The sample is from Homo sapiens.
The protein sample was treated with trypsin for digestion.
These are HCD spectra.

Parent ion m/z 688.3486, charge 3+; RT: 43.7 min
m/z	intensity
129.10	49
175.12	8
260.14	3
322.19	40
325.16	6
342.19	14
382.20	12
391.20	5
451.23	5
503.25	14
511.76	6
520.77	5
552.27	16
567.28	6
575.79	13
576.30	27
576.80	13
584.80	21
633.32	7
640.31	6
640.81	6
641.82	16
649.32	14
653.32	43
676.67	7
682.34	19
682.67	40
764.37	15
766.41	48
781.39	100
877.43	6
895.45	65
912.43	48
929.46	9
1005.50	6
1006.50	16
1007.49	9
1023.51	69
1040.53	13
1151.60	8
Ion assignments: y(1) = 175.12, int(MK) = 260.14, y(2) = 322.19, b(3)-NH3 = 325.16, b(3) = 342.19, b(7)-H2O++ = 382.20, b(7)++ = 391.20, y(3) = 451.23, y(8)-H2O++ = 503.25, b(9)-H2O++ = 511.76, b(9)++ = 520.77, y(4) = 552.27, b(10)-H2O++ = 575.79, b(10)++ = 584.80, y(10)-NH3++ = 633.32, b(11)-H2O++ = 640.31, b(11)-NH3++ = 640.81, y(10)++ = 641.82, b(11)++ = 649.32, y(5) = 653.32, precursor-H2O+++ = 682.34, precursor-NH3+++ = 682.67, b(7)-NH3 = 764.37, y(6) = 766.41, b(7) = 781.39, y(7) = 895.45, b(8) = 912.43, y(8)-H2O = 1005.50, y(8) = 1023.51, b(9) = 1040.53, y(9) = 1151.60
Possible peptides:
1. QGRPLNDMKQELTTEFR, very strong
Mods: none | Elemental formula: C87H143N27O29S | Error: -1.3 ppm | Cleavages seen: 11 of 16 | From protein: Interferon epsilon (IFNE, Q86WN2) | Location: 189-205 | Neutral mass: 2062.024 Da